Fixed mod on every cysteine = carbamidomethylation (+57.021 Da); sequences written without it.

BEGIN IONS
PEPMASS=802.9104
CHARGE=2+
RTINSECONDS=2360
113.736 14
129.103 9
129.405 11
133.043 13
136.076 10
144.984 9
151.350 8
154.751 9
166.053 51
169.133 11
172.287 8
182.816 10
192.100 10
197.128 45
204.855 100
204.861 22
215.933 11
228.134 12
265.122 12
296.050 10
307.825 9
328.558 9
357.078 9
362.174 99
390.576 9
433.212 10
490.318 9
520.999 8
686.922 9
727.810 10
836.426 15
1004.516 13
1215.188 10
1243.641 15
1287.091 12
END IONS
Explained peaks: 166.05 [y1], 265.12 [y2], 362.17 [y3], 433.21 [y4], 836.43 [b9], 1004.52 [b11], 1243.64 [b14]
Assignment: GGKPEQPAAPAPAAPVM(+15.99), 90%
Elemental formula: C70H113N19O22S
Calculated monoisotopic mass: 1603.8028 Da
Precursor mass error: +2.1 ppm
Share of listed intensity explained: 34%
Precursor neutral mass: 1603.806 Da
Order taken from the database: G1-A9, P10-A11, P12-A13

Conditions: Peptides were produced with trypsin as the protease. Analysis was carried out on Q Exactive.